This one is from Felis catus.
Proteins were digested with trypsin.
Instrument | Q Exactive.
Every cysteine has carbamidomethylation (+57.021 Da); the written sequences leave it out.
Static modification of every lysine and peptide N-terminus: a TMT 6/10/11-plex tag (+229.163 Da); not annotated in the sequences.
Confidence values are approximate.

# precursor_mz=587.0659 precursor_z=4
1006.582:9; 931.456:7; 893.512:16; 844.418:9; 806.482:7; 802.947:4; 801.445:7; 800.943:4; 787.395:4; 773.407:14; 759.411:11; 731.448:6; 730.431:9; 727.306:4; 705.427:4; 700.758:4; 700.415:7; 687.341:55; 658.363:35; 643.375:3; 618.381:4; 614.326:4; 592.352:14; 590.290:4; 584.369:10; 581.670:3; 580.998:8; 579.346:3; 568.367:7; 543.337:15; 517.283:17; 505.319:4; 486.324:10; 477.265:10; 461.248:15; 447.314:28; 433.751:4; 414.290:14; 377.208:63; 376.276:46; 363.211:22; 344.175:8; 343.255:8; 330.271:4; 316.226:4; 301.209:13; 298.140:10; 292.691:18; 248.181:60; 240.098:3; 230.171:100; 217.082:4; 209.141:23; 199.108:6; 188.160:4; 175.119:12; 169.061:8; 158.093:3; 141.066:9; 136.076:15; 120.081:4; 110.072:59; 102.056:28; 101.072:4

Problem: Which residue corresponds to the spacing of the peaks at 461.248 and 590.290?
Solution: With a residue mass of 129.043, glutamate (E) matches the gap of 129.042.

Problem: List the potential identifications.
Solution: {"AIEDEGSEQKIPEATNR": "99%"}

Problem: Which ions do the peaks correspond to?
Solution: 230.171 is cleaved tag, 687.341 is y6, 658.363 is b4, 102.056 is imm(E), 543.337 is b3, 461.248 is y4, 773.407 is b10(2+), 414.290 is b2, 301.209 is b1, 175.119 is y1, 759.411 is a5, 298.140 is int. PEA, 844.418 is b6, 344.175 is y6(2+), 931.456 is b7, 787.395 is b5, 101.072 is imm(Q), 590.290 is y5, 579.346 is y8(2+), 643.375 is y9(2+), 158.093 is y1-NH3

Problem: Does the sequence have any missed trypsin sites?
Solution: 1 altogether: after K10.